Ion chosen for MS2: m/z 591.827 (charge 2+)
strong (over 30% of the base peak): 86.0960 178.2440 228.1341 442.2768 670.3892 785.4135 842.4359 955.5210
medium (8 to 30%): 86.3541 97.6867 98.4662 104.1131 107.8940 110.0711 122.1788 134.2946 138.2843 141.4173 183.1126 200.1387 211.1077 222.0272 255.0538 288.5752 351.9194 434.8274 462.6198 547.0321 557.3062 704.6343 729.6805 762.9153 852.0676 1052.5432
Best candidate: LNLGDIN(deam)GIPR
ID confidence: 99%
Chemical formula: C51H87N15O17
Theoretical neutral mass: 1181.6404 Da
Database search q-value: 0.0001
From protein: Hydroxylamine reductase (hcp, A0A2M8TTF5)
Precursor neutral mass: 1181.639 Da
Matched peaks: 442.2768 is y4, 557.3062 is y5, 670.3892 is y6, 785.4135 is y7, 842.4359 is y8, 955.5210 is y9, 228.1341 is b2, 1052.5432 is y10-17, 211.1077 is b2-17, 200.1387 is a2, 86.0960 is imm. L/I

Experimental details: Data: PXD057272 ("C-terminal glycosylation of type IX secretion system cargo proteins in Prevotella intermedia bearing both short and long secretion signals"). The analysed material came from Prevotella intermedia ATCC 25611 = DSM 20706. Sample details: strain: ATCC 25611; medium: brain-heart infusion and tryptic soy broth with hemin, vitamin K and cysteine; time: 24 h growth. Protease for the digest: trypsin. MS used: Orbitrap Fusion Lumos.